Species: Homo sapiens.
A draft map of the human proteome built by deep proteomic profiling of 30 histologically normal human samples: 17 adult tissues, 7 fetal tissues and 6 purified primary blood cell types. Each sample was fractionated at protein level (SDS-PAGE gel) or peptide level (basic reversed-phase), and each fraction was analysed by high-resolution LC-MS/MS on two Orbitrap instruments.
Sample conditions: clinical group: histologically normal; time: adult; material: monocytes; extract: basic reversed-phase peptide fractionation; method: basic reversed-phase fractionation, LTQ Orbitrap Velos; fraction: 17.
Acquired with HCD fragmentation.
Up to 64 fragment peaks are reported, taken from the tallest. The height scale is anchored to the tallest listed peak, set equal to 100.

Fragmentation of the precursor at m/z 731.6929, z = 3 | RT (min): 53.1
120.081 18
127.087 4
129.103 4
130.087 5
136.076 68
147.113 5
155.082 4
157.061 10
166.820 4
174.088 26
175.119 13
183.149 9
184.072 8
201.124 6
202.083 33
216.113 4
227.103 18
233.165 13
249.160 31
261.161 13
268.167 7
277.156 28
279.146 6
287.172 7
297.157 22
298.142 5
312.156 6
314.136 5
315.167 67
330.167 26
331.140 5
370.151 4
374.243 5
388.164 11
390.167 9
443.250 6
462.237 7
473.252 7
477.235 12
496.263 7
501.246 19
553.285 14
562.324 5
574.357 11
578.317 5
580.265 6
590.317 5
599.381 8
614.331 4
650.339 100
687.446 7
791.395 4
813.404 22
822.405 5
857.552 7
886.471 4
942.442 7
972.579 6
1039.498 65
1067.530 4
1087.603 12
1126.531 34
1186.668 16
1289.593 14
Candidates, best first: {"NSLFLTDLYSPEYPGPSHR": "99%"}
Chemical formula: C100H145N25O31 | Monoisotopic mass: 2192.0538 Da | Matched intensity: 78% | Protein: Septin-7 (SEPTIN7, Q16181) | Measured neutral mass: 2192.057 Da
Fragment ions:
120.081 18 imm. F
127.087 4 PG-28 internal
129.103 4 ?
130.087 5 ?
136.076 68 imm. Y
147.113 5 ?
155.082 4 PG internal
157.061 10 ?
166.820 4 ?
174.088 26 a(2)
175.119 13 y(1)
183.149 9 ?
184.072 8 b(2)-18
201.124 6 SL internal
202.083 33 b(2)
216.113 4 ?
227.103 18 PE internal
233.165 13 LF-28 internal
249.160 31 LY-28 internal
261.161 13 LF internal
268.167 7 ?
277.156 28 LY internal
279.146 6 ?
287.172 7 a(3)
297.157 22 b(3)-18
298.142 5 b(3)-17
312.156 6 LTD-18 internal
314.136 5 SPE internal
315.167 67 b(3)
330.167 26 LTD internal
331.140 5 ?
370.151 4 ?
374.243 5 LFL internal
388.164 11 ?
390.167 9 PEY internal
443.250 6 LTDL internal
462.237 7 b(4)
473.252 7 ?
477.235 12 FLTD internal
496.263 7 y(4)
501.246 19 ?
553.285 14 y(5)
562.324 5 ?
574.357 11 ?
578.317 5 ?
580.265 6 ?
590.317 5 ?
599.381 8 ?
614.331 4 ?
650.339 100 y(6)
687.446 7 ?
791.395 4 b(7)
813.404 22 y(7)
822.405 5 ?
857.552 7 ?
886.471 4 b(8)-18
942.442 7 y(8)
972.579 6 ?
1039.498 65 y(9)
1067.530 4 ?
1087.603 12 ?
1126.531 34 y(10)
1186.668 16 ?
1289.593 14 y(11)